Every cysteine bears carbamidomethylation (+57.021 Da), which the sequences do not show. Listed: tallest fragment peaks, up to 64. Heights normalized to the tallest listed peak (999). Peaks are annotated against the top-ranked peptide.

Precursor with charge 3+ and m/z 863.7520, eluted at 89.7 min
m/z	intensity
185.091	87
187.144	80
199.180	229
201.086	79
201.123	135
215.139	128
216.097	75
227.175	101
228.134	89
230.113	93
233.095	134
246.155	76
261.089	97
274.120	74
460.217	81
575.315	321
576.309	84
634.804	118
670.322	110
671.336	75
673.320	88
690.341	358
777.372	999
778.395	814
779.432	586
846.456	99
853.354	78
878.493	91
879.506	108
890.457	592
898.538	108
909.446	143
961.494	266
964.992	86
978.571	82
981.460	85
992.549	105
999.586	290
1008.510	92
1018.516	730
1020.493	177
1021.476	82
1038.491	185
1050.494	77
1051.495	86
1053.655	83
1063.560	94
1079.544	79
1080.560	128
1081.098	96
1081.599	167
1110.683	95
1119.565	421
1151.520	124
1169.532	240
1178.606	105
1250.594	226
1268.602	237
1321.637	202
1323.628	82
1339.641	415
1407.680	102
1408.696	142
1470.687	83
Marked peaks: y7 (777.372) | y10 (1018.516) | y8 (890.457) | y11 (1119.565) | b12 (1339.641) | y6 (690.341) | y5 (575.315) | y9 (961.494) | b10 (1169.532) | b11 (1268.602) | y12 (1250.594) | y13 (1321.637) | b9 (1038.491) | b8 (909.446) | internal LS (201.123) | a2 (233.095) | b10-H2O (1151.520) | b11^2+ (634.804) | b12^2+ (670.322) | b2 (261.089) | internal TGA (230.113) | b6 (673.320) | b13 (1470.687) | internal AE (201.086) | y2 (246.155)
Putative peptide: EMAEVIVHEMVAMTGALSDSELAR
ID confidence: 98%
Theoretical neutral mass: 2588.2284 Da
Error: +2.2 ppm
Matched intensity: 55%
Species: Nasonia vitripennis
Precursor neutral mass: 2588.234 Da

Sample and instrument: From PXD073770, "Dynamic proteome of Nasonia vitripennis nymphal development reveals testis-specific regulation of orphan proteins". Material from Nasonia vitripennis was analysed. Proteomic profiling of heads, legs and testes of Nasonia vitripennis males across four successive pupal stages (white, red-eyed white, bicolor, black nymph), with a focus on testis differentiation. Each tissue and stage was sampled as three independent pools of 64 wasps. The protease here was trypsin. Mass spectrometer: Q Exactive HF.